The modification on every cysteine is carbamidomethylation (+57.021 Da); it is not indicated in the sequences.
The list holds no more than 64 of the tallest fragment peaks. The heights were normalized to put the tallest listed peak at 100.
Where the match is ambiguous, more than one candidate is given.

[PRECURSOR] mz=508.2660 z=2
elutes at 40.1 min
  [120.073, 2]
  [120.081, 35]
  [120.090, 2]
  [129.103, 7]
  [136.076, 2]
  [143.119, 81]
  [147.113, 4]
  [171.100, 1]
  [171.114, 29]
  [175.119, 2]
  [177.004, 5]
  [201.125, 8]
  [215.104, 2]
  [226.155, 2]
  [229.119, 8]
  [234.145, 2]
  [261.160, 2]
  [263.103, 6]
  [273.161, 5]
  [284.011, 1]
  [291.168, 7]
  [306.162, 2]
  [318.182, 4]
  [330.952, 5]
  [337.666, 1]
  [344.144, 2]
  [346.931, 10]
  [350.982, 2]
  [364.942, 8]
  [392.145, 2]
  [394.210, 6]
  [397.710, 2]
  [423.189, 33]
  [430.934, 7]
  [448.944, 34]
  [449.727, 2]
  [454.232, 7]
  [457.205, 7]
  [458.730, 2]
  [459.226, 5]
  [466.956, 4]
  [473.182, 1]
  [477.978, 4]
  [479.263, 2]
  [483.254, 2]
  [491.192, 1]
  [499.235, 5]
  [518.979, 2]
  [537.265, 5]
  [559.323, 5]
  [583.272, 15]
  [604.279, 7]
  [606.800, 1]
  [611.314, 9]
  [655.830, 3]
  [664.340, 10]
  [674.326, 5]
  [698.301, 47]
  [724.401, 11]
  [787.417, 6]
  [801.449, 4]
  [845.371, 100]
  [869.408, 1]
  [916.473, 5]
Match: (ac)-KFLMYGSK
Match probability: 0.85
Next best: K(ac)FLMYGSK [0.05]
Too few site-determining ions to place the modification firmly.
PTMs: acetylation on the N-terminus
Elemental formula: C48H74N10O12S
Bond coverage: 6 of 7
Measured neutral mass: 1014.517 Da
What each peak is (best match):
m/z 147.113: y1
m/z 234.145: y2
m/z 291.168: y3
m/z 454.232: y4
m/z 171.114: b1
m/z 318.182: b2
m/z 129.103: y1-H2O
m/z 143.119: a1
m/z 120.081: F immonium
m/z 136.076: Y immonium

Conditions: This one is from Homo sapiens. Digest: trypsin. Which fragmentation method? HCD.